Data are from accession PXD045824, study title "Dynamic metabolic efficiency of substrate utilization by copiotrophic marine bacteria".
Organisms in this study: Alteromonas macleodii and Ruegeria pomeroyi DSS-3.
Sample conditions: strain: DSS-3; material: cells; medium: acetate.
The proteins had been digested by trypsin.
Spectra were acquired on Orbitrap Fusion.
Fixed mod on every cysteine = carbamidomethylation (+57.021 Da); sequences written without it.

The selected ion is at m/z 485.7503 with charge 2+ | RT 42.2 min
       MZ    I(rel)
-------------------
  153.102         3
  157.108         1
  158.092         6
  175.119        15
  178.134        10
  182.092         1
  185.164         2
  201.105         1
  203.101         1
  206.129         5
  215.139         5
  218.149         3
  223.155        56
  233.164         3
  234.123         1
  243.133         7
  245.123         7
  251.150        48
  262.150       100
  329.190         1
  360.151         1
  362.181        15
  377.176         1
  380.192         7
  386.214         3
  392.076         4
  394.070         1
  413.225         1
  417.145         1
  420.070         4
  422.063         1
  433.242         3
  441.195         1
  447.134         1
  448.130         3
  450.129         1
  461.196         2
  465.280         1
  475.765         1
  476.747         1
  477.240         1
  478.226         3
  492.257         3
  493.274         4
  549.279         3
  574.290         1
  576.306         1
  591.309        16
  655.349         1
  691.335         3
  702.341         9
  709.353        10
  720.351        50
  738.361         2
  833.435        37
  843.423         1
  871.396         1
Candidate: HLEITDSR
Est. probability: 99%
Competing matches: none
Elemental formula: C40H67N13O15 | Precursor mass error: -2.0 ppm | Share of listed intensity explained: 85% | Bond coverage: 7 of 7 | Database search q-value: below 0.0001 | Protein match: Peptidoglycan binding protein, putative (SPO1929, Q5LS41) | Protein positions: 373-380 | Species: Ruegeria pomeroyi | Order not shown by the fragments: none
Fragment ions: 262.150 = y2; 223.155 = a2; 720.351 = y6; 251.150 = b2; 833.435 = y7; 591.309 = y5; 362.181 = b3-H2O; 175.119 = y1; 709.353 = b6; 702.341 = y6-H2O; 245.123 = y2-NH3; 380.192 = b3; 243.133 = internal-LE; 158.092 = y1-NH3; 215.139 = internal-IT; 493.274 = b4; 478.226 = y4; 691.335 = b6-H2O; 461.196 = y4-NH3; 360.151 = y3-NH3; 465.280 = a4; 377.176 = y3; 477.240 = p-NH3 2+; 476.747 = p-H2O 2+; 157.108 = y1-H2O